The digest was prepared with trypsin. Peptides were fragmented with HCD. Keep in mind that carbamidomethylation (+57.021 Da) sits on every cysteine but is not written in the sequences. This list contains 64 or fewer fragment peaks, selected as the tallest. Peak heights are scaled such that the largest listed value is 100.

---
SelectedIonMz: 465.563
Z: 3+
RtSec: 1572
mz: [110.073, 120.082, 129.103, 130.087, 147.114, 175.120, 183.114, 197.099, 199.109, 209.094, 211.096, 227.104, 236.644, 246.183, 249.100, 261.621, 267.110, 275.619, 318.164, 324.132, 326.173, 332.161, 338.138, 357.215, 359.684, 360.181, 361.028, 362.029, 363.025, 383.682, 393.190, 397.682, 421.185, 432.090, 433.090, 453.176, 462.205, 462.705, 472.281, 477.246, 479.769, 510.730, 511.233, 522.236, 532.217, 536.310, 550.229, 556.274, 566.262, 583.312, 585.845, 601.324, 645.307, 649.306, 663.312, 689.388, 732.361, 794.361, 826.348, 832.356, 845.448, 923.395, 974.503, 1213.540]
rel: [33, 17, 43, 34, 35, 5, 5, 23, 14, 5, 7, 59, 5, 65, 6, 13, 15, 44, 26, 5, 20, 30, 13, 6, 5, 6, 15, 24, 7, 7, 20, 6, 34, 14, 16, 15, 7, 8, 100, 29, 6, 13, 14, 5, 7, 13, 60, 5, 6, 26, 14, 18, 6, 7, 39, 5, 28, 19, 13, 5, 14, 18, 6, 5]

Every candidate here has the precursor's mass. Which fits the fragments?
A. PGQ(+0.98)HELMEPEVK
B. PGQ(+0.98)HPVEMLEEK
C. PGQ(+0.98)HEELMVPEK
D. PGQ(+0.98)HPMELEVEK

Candidate A. b and y ions that find a matching peak: 21 for A, 6 for B, 13 for C and 7 for D.

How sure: confident
Fragment ions: 110.073 -> Imm-H | 129.103 -> y1-H2O | 130.087 -> y1-NH3 | 147.114 -> y1 | 199.109 -> int. EP-CO | 209.094 -> int. EP-H2O | 211.096 -> b4++ | 227.104 -> int. EP | 236.644 -> y4++ | 246.183 -> y2 | 267.110 -> int. Q(+0.98)H | 275.619 -> b5++ | 324.132 -> int. GQ(+0.98)H | 326.173 -> int. PEV | 332.161 -> b6++ | 357.215 -> y3-H2O | 393.190 -> a4 | 397.682 -> b7++ | 421.185 -> b4 | 453.176 -> int. GQ(+0.98)HE | 462.205 -> b8++ | 462.705 -> b8++ isotope | 472.281 -> y4 | 510.730 -> b9++ | 511.233 -> int. HELM | 522.236 -> a5 | 532.217 -> b5-H2O | 550.229 -> b5 | 556.274 -> y9++ | 583.312 -> y5-H2O | 601.324 -> y5 | 645.307 -> b6-H2O | 649.306 -> y11++ | 663.312 -> b6 | 732.361 -> y6 | 794.361 -> b7 | 845.448 -> y7 | 923.395 -> b8 | 974.503 -> y8